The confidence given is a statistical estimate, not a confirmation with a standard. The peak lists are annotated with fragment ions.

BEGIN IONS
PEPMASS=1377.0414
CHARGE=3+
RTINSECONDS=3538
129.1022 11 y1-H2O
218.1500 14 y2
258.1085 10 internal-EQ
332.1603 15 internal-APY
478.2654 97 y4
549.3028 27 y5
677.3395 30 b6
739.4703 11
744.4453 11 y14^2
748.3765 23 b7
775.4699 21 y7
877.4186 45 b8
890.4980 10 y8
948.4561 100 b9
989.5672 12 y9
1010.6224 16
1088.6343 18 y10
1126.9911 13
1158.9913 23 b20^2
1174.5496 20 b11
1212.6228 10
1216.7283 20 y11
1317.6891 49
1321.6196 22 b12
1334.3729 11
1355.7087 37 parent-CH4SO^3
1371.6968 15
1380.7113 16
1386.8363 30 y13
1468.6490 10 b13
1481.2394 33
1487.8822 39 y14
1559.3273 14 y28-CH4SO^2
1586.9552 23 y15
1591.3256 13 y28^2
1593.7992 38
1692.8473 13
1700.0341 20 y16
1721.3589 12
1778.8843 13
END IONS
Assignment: (pyro)-QFAPIHAEAPEFM(ox)EM(ox)SVEQEILVTGIKVVDLLAPYAK
Reliability: 99%
Other candidates: n/a
Theoretical neutral mass: 4128.0839 Da
Intensity explained: 74%
Backbone bonds with an ion: 20 of 36
Source protein: ATP synthase F(1) complex subunit beta, mitochondrial (ATP5F1B, P06576)
Position in protein: 162-198
Residues the ladder does not order: Q1-H6, P10-E11, E14-E20, G25-I26, P34-Y35, A36-K37

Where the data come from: organism=Homo sapiens. The sample: material: right atrium biopsy; clinical group: mitral valve regurgitation; fraction: 5. Protease for the digest: trypsin. Instrument: Q Exactive; fragmentation: HCD.